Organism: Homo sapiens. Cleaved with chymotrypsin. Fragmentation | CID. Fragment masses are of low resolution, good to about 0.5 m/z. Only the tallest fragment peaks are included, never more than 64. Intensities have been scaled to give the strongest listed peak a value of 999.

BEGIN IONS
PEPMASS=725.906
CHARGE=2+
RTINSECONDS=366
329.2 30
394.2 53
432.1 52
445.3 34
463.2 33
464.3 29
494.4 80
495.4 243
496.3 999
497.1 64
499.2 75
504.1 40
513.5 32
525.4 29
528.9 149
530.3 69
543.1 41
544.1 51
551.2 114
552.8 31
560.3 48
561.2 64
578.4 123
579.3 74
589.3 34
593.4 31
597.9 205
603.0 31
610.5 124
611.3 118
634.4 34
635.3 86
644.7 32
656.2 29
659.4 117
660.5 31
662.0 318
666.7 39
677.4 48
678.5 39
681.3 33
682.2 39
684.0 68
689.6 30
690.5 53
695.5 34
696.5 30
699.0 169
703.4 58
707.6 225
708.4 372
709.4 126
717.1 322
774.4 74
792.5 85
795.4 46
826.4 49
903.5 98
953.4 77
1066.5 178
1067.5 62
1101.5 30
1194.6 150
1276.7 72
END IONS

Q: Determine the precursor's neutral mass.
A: 1449.797 Da = 2 × (m/z − 1.00728).

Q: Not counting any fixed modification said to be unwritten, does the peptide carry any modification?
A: No, there is none to report.

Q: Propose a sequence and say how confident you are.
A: KKKYEDEINKR (prob. 99%)

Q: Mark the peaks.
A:
ion	m/z
precursor-H2O(2+)	717.1
y10(2+)	662.0
y9(2+)	597.9
y8	1066.5
y9	1194.6
y5	659.4
y7	903.5
b6	792.5
b10	1276.7
y8 13C	1067.5
b5	677.4
y5 13C	660.5

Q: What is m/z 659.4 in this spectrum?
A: You are looking at y5 at m/z 659.4, which corresponds to the last 5 residues (EINKR), charge 1+.

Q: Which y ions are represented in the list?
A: y5, y7, y8, y9 and y10.

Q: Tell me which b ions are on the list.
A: b5, b6 and b10.

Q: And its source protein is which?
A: Keratin, type II cytoskeletal 2 epidermal (KRT2, P35908), residues 265 to 275; number of other genes with the same peptide: 2.